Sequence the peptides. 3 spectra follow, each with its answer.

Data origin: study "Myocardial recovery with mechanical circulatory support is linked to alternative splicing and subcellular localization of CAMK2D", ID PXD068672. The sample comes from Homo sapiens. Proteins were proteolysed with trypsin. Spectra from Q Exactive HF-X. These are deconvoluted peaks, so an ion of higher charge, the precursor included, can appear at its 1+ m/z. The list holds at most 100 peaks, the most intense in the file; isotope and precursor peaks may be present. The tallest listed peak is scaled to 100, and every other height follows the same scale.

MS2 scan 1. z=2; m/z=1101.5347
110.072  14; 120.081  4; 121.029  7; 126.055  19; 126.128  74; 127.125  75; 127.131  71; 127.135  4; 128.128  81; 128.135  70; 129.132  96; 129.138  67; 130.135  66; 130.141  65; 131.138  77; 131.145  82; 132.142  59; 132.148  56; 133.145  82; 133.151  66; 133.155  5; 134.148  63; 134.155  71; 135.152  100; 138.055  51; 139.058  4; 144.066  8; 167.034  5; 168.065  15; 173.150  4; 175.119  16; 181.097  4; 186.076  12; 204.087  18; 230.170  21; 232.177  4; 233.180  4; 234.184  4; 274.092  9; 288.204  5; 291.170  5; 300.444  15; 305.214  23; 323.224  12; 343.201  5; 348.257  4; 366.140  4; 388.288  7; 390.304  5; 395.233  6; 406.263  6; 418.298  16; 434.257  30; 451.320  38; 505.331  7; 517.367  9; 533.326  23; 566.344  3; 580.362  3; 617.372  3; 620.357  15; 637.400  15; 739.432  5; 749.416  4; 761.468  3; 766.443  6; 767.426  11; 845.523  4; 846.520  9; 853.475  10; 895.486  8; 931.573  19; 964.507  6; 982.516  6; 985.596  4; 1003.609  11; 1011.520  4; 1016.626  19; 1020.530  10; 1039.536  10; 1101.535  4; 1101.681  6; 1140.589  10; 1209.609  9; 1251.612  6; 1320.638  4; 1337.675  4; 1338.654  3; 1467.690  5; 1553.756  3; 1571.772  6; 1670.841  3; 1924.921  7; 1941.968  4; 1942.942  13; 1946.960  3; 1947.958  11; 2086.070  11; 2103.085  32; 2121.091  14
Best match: [+304.2071]-EVSFQS[+79.9663]TGESEWK[+304.2071]
Conf.: confident, 98%
Molecular formula: C82[13C]14H147N18[15N]4O34P | Precursor mass error: +0.4 ppm | Source protein: Complement component 1 Q subcomponent-binding protein, mitochondrial (C1QBP, Q07021) | Organism: Homo sapiens | Observed mass: 2201.055 Da | Stretches of unproven order: none
Identified fragments: 120.081 imm F; 126.128 tag reporter; 127.125 tag reporter; 127.131 tag reporter; 127.135 tag reporter; 128.128 tag reporter; 128.135 tag reporter; 129.132 tag reporter; 129.138 tag reporter; 130.135 tag reporter; 130.141 tag reporter; 131.138 tag reporter; 131.145 tag reporter; 132.142 tag reporter; 132.148 tag reporter; 133.145 tag reporter; 133.151 tag reporter; 133.155 tag reporter; 134.148 tag reporter; 134.155 tag reporter; 135.152 tag reporter; 305.214 whole tag; 406.263 a1; 434.257 b1; 451.320 y1; 505.331 a2; 533.326 b2; 620.357 b3; 637.400 y2; 739.432 a4; 749.416 b4-H2O; 766.443 y3; 767.426 b4; 853.475 y4; 895.486 b5; 964.507 b6-H3PO4; 982.516 y5; 1039.536 y6; 1101.535 p(2+); 1140.589 y7; 1209.609 y8-H3PO4; 1251.612 b9-H3PO4; 1337.675 y9-H3PO4; 1338.654 b10-H3PO4; 1467.690 b11-H3PO4; 1571.772 y11-H3PO4; 1670.841 y12-H3PO4

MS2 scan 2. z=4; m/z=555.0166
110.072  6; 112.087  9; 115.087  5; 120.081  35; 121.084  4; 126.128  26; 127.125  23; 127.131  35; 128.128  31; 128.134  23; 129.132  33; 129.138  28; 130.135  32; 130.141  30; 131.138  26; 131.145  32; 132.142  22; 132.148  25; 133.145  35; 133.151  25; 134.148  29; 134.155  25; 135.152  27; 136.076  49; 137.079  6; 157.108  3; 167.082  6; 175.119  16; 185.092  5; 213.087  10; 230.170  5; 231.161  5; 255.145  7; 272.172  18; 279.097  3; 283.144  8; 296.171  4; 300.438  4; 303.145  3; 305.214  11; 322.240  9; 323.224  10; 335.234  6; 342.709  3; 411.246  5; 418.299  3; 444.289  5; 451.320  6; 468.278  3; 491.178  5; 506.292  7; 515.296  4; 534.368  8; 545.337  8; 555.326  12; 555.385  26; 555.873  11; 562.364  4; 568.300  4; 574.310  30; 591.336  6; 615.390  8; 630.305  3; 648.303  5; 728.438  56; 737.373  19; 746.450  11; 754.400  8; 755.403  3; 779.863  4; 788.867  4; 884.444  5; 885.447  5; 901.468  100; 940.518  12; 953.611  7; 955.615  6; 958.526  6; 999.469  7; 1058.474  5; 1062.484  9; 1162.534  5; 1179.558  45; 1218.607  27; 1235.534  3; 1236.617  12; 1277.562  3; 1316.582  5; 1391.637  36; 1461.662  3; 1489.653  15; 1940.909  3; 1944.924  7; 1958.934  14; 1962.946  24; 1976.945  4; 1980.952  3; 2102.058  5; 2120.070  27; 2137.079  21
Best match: [+304.2071]-RTPS[+79.9663]PDYDFYYRPR
Conf.: confident, 99%
Molecular formula: C92[13C]7H143N24[15N]2O30P | Precursor mass error: -0.2 ppm | Source protein: Titin (TTN, Q8WZ42) | Organism: Homo sapiens | Observed mass: 2216.037 Da | Stretches of unproven order: P3-S4, P5-D6, Y7-D8, Y11-R12
Identified fragments: 112.087 imm R-NH3; 120.081 imm F; 121.084 imm F M+1; 126.128 tag reporter; 127.125 tag reporter; 127.131 tag reporter; 128.128 tag reporter; 128.134 tag reporter; 129.132 tag reporter; 129.138 tag reporter; 130.135 tag reporter; 130.141 tag reporter; 131.138 tag reporter; 131.145 tag reporter; 132.142 tag reporter; 132.148 tag reporter; 133.145 tag reporter; 133.151 tag reporter; 134.148 tag reporter; 134.155 tag reporter; 135.152 tag reporter; 136.076 imm Y; 137.079 imm Y M+1; 157.108 y1-H2O; 175.119 y1; 185.092 internal PD-CO; 213.087 internal PD; 231.161 b1(2+); 255.145 y2-NH3; 272.172 y2; 279.097 internal DY; 296.171 y4(2+); 305.214 whole tag; 411.246 y3-NH3; 491.178 internal PDYD; 534.368 a2; 545.337 b2-NH3; 562.364 b2; 574.310 y4-NH3; 591.336 y4; 630.305 internal FYYR; 728.438 b4-H3PO4; 737.373 y5-NH3; 754.400 y5; 755.403 y5 M+1; 884.444 y6-NH3; 885.447 y6-NH3 M+1; 901.468 y6; 940.518 b6-H3PO4; 999.469 y7-NH3; 1162.534 y8-NH3; 1179.558 y8; 1218.607 b8-H3PO4; 1277.562 y9-NH3; 1316.582 b8; 1391.637 y10

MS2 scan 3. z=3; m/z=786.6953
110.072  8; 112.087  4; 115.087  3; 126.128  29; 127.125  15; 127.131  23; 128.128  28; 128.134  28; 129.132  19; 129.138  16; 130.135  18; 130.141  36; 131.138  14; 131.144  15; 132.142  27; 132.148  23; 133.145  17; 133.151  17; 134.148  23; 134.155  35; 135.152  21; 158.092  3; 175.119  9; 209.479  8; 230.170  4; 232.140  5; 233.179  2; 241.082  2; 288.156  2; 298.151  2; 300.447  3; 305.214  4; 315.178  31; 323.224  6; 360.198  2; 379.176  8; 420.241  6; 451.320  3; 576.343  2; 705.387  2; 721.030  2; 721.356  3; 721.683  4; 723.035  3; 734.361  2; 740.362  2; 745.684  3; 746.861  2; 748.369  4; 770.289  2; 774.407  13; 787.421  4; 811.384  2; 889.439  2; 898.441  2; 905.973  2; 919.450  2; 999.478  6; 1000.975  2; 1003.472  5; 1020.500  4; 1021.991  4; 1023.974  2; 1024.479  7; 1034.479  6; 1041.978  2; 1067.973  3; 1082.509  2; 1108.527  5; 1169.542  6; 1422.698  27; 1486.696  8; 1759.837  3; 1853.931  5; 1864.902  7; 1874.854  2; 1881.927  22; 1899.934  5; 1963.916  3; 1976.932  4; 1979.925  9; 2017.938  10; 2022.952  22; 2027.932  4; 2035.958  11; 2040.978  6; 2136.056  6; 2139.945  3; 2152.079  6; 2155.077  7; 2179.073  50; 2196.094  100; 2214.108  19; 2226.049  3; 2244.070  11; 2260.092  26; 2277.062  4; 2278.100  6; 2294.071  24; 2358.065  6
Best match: [+304.2071]-DRES[+79.9663]PRSYSSTLTDM[+15.9949]GR
Conf.: fairly confident, 95%
Molecular formula: C86[13C]7H154N27[15N]2O38PS | Precursor mass error: -0.1 ppm | Source protein: Sorbin and SH3 domain-containing protein 2 (SORBS2, O94875) | Organism: Homo sapiens | Observed mass: 2357.064 Da | Stretches of unproven order: P5-D14
Identified fragments: 112.087 imm R-NH3; 126.128 tag reporter; 127.125 tag reporter; 127.131 tag reporter; 128.128 tag reporter; 128.134 tag reporter; 129.132 tag reporter; 129.138 tag reporter; 130.135 tag reporter; 130.141 tag reporter; 131.138 tag reporter; 131.144 tag reporter; 132.142 tag reporter; 132.148 tag reporter; 133.145 tag reporter; 133.151 tag reporter; 134.148 tag reporter; 134.155 tag reporter; 135.152 tag reporter; 158.092 y1-NH3; 175.119 y1; 232.140 y2; 305.214 whole tag; 315.178 y3-CH4SO; 379.176 y3; 420.241 b1; 576.343 b2; 705.387 b3; 774.407 b4-H3PO4; 919.450 y9-CH4SO; 1082.509 y10-CH4SO; 1169.542 y11-CH4SO; 1422.698 y13-CH4SO; 1486.696 y13; 1881.927 b14-H3PO4; 2358.065 p